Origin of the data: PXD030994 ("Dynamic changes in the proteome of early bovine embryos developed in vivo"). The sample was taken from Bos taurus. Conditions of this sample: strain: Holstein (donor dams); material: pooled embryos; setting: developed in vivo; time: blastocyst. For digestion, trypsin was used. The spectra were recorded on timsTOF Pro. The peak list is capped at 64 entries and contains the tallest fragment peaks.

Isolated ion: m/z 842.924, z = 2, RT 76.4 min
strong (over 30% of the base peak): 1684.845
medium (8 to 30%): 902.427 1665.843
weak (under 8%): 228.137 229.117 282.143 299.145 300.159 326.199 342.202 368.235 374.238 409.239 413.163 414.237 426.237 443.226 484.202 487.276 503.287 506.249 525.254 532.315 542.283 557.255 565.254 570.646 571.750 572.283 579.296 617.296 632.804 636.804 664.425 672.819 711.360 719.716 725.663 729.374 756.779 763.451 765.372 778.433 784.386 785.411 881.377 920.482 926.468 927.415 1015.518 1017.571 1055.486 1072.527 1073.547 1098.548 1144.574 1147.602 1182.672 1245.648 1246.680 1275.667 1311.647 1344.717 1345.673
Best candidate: DILAEAGLHFDELNK
Confidence in the match: 99%
PTMs: none; Elemental formula: C75H117N19O25; Monoisotopic mass: 1683.8468 Da; Matched intensity: 49%; Bond coverage: 11 of 14; From protein: Intraflagellar transport protein 20 homolog (IFT20, Q58CS6); Protein positions: 28-42; Species: Bos taurus; Measured neutral mass: 1683.833 Da; Order taken from the database: F10-D11, L13-K15
Fragment ions: b2 at 229.117, b3 at 342.202, y3 at 374.238, y4 at 503.287, b5 at 542.283, y10^2+ at 572.283, y11^2+ at 636.804, y6 at 765.372, y14^2+ at 785.411, y7 at 902.427, b9 at 920.482, y8 at 1015.518, y9 at 1072.527, b12 at 1311.647, precursor at 1684.845